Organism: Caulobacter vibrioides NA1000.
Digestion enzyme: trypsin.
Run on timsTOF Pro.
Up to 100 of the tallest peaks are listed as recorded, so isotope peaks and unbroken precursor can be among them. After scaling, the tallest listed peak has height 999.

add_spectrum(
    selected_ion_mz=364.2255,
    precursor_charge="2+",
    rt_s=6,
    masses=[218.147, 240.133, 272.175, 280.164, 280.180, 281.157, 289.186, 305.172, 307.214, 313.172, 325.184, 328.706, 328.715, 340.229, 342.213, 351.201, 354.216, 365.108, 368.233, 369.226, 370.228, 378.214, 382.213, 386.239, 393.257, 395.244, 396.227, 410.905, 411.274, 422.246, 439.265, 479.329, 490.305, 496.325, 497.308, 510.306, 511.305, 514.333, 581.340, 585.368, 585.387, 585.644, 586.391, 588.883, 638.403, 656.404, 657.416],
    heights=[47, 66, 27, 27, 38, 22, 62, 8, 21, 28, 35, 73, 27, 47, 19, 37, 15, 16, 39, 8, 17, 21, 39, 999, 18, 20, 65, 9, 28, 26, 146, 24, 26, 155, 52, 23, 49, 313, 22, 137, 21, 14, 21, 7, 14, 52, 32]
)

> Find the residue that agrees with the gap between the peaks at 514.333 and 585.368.
Peak-to-peak difference 71.035; matches alanine (A), residue mass 71.037.

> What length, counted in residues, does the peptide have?
Residues: 8.

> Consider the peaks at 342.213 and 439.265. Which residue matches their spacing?
The peaks are 97.052 apart, matching proline (P) with residue mass 97.053.

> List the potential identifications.
AAAKPAAK
Confidence: 0.99

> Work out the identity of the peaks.
y4 (386.239) | y5 (514.333) | b5 (439.265) | y6 (585.368) | y7²⁺ (328.706) | PAA internal (240.133) | y3 (289.186) | y5-NH3 (497.308) | y7 (656.404) | y2 (218.147) | b4-NH3 (325.184) | b5-NH3 (422.246) | b6 (510.306) | b7 (581.340) | b4 (342.213)

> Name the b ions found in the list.
b4, b5, b6 and b7.

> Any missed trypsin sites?
Missed sites: 0.

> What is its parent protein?
Esterase lipase family protein FzeB (fzeB, A0A0H3CDE1), residues 396 to 403.